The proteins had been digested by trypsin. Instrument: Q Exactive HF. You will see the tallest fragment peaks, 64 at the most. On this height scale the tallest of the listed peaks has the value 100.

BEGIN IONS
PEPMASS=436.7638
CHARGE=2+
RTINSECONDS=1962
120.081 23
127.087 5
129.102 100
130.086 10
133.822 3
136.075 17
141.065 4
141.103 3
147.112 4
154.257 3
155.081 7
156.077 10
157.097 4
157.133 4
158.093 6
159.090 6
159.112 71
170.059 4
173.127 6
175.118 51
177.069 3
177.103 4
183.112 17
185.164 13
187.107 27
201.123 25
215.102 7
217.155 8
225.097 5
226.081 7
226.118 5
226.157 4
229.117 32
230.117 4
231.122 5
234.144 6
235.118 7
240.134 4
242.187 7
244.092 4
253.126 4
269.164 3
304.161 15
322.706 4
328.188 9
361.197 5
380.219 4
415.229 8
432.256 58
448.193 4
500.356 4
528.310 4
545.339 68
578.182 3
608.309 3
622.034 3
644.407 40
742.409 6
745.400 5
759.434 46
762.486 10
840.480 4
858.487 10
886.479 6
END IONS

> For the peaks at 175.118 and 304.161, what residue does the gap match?
The gap amounts to 129.043; the matching residue is glutamate (E) at residue mass 129.043.

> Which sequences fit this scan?
LDVIKER
ID confidence: confident
Close rivals: n/a

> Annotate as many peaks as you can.
158.093 y1-NH3
175.118 y1
187.107 internal-DV-CO
201.123 a2
215.102 internal-DV
229.117 b2
242.187 internal-IK
304.161 y2
322.706 y5++
328.188 b3
380.219 y6++
415.229 y3-NH3
432.256 y3
528.310 y4-NH3
545.339 y4
644.407 y5
742.409 y6-NH3
759.434 y6

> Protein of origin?
60S ribosomal protein L24a (ABL_08350, A0A100IQU9, Aspergillus niger), residues 494 to 500; it is shared, with other genes numbering 10.